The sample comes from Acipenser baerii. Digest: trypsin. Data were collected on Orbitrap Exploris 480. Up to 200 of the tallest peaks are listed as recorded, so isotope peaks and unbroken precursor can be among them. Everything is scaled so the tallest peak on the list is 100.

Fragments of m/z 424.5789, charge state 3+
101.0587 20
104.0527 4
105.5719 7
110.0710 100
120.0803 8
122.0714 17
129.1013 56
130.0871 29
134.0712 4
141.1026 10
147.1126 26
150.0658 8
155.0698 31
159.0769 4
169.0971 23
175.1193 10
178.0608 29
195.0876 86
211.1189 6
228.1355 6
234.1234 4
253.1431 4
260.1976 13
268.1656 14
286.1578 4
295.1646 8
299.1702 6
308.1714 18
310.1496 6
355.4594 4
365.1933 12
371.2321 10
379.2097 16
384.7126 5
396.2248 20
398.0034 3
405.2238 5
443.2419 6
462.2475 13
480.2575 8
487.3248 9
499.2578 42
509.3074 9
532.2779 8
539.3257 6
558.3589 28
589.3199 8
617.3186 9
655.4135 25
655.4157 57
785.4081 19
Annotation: H immonium 110.0710 | b2 195.0876 | y1-H2O 129.1013 | y1-NH3 130.0871 | y5 558.3589 | y1 147.1126 | y6 655.4135 | PA internal 169.0971 | PAVQ internal 396.2248 | b8 785.4081 | b3 308.1714 | b4 379.2097 | PAV internal 268.1656 | b5-H2O 462.2475 | y2 260.1976 | y3-NH3 371.2321 | PA-CO internal 141.1026 | b6 617.3186 | PAVQL internal 509.3074 | y4 487.3248 | b5 480.2575 | a6 589.3199 | AVQ internal 299.1702 | ATH internal 310.1496 | y10++ 539.3257 | VQ internal 228.1355 | HPAV internal 405.2238
Peptide call: GHLATHPAVQLK, probability 99%
Mods: none
Calculated monoisotopic mass: 1270.7146 Da
Error: +0.2 ppm
Intensity explained: 66%
Bond coverage: 9 of 11
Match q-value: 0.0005
Precursor neutral mass: 1270.715 Da
Termini: one end was not made by the enzyme